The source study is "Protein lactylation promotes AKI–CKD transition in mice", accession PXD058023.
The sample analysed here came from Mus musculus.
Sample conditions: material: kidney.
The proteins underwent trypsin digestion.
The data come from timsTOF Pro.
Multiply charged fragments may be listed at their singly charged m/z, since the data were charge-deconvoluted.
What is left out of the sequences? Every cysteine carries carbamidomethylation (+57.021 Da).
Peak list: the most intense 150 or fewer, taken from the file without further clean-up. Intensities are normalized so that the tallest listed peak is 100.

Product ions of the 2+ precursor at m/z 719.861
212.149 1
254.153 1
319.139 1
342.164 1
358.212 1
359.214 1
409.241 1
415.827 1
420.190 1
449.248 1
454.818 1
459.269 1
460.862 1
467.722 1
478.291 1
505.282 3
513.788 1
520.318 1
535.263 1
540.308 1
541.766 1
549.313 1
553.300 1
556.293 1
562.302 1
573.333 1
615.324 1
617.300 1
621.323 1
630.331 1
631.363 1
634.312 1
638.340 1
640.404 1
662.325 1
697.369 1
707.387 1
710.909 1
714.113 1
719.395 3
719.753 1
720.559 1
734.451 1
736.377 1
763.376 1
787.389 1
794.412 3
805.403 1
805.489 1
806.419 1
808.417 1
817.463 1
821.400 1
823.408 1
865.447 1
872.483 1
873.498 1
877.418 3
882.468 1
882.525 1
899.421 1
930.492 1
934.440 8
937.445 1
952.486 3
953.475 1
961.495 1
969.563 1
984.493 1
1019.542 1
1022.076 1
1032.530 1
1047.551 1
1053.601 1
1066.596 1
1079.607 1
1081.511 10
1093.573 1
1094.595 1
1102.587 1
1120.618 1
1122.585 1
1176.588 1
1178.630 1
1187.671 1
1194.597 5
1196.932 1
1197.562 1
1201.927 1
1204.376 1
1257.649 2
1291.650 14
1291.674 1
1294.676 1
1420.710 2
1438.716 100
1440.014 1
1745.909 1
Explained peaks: 319.14: y_2 | 420.19: y_3 | 634.31: y_4 | 877.42: y_6 | 934.44: y_7 | 467.72: y_7++ | 1081.51: y_8 | 1194.60: y_9 | 1291.65: y_10 | 358.21: b_3 | 505.28: b_4 | 562.30: b_5 | 805.40: b_7 | 1019.54: b_8 | 1257.65: b_10 | 617.30: y_4-NH3 | 1176.59: y_9-H2O | 787.39: b_7-H2O | 1102.59: b_9-H2O | 1438.72: p
Best candidate: FPLFGGWK[hydroxyisobutyryl]THY
Match confidence: 90%
Chemical formula: C73H95N15O16; Protein match: Dolichyl-diphosphooligosaccharide--protein glycosyltransferase subunit 1 (Rpn1, Q91YQ5); Species: Mus musculus; Precursor neutral mass: 1437.707 Da